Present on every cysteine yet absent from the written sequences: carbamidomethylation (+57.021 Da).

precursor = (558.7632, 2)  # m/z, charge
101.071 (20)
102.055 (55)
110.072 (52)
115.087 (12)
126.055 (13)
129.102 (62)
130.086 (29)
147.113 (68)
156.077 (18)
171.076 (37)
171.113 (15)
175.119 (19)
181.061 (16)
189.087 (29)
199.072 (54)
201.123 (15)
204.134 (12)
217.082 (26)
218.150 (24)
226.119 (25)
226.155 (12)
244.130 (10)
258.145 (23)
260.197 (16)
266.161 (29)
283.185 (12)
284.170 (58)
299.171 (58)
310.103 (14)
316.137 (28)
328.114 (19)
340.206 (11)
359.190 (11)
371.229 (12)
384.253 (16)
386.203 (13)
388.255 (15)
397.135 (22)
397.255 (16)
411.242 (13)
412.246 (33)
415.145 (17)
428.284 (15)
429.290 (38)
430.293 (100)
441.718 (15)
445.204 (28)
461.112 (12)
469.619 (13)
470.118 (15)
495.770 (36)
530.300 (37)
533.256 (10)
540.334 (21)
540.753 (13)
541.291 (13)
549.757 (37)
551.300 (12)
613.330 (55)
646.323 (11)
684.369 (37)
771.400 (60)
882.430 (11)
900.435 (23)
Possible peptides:
1. ESESASELHK, secure, 99%
PTMs: none; Precursor error: +2.1 ppm; Share of listed intensity explained: 46%; Cleavages seen: 7 of 9; From protein: Chromodomain-helicase-DNA-binding protein 1-like (CHD1L, Q86WJ1); Observed mass: 1115.512 Da
Peak assignments:
101.071 (20) (unknown)
102.055 (55) (a1)
110.072 (52) (immonium H)
115.087 (12) (unknown)
126.055 (13) (unknown)
129.102 (62) (y1-18)
130.086 (29) (y1-17)
147.113 (68) (y1)
156.077 (18) (unknown)
171.076 (37) (unknown)
171.113 (15) (unknown)
175.119 (19) (unknown)
181.061 (16) (unknown)
189.087 (29) (a2)
199.072 (54) (b2-18)
201.123 (15) (unknown)
204.134 (12) (unknown)
217.082 (26) (b2)
218.150 (24) (unknown)
226.119 (25) (unknown)
226.155 (12) (unknown)
244.130 (10) (unknown)
258.145 (23) (unknown)
260.197 (16) (unknown)
266.161 (29) (y2-18)
283.185 (12) (unknown)
284.170 (58) (y2)
299.171 (58) (unknown)
310.103 (14) (unknown)
316.137 (28) (unknown)
328.114 (19) (b3-18)
340.206 (11) (unknown)
359.190 (11) (unknown)
371.229 (12) (unknown)
384.253 (16) (unknown)
386.203 (13) (y7^2+)
388.255 (15) (unknown)
397.135 (22) (unknown)
397.255 (16) (y3)
411.242 (13) (unknown)
412.246 (33) (unknown)
415.145 (17) (b4-18)
428.284 (15) (unknown)
429.290 (38) (unknown)
430.293 (100) (unknown)
441.718 (15) (y8-18^2+)
445.204 (28) (unknown)
461.112 (12) (unknown)
469.619 (13) (unknown)
470.118 (15) (unknown)
495.770 (36) (unknown)
530.300 (37) (unknown)
533.256 (10) (unknown)
540.334 (21) (unknown)
540.753 (13) (unknown)
541.291 (13) (unknown)
549.757 (37) (prec-18^2+)
551.300 (12) (unknown)
613.330 (55) (y5)
646.323 (11) (unknown)
684.369 (37) (y6)
771.400 (60) (y7)
882.430 (11) (y8-18)
900.435 (23) (y8)

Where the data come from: Organism(s): Homo sapiens. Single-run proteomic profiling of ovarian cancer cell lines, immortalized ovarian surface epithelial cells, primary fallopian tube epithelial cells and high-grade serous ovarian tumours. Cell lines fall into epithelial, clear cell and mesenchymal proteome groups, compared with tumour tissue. Sample details: material: cell line; strain: IOSE7576. Protease used: trypsin. Fragment ions were generated by HCD.